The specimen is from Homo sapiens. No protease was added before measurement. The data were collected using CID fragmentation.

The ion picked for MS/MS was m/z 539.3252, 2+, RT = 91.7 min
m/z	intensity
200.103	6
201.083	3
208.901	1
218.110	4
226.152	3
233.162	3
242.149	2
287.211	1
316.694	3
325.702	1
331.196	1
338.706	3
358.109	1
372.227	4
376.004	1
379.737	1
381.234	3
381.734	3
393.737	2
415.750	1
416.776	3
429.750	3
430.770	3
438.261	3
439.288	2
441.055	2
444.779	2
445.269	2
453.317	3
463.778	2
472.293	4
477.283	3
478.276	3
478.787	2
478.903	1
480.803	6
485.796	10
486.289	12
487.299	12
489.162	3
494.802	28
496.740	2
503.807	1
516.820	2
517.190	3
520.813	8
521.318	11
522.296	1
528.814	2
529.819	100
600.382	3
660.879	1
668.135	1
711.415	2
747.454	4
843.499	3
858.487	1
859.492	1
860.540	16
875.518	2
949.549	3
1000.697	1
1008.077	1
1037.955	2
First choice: KPKVFFIQA
Probability: 99%
PTMs: none
Elemental formula: C54H84N12O11
Precursor error: -2.2 ppm
Matched intensity: 31%
Backbone bonds with an ion: 7 of 8
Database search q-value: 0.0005
Source protein: Caspase-8 (CASP8, Q14790)
Taxon: Homo sapiens
Observed mass: 1076.636 Da
Order taken from the database: K3-V4
Fragment matches: b8++ 494.802; b7 860.540; b8-NH3++ 486.289; b8-H2O++ 485.796; y2-H2O 200.103; y2 218.110; int. PKVF 472.293; b6 747.454; b4 453.317; b5 600.382; y8 949.549; b7-NH3 843.499; b7++ 430.770; b2 226.152; y3 331.196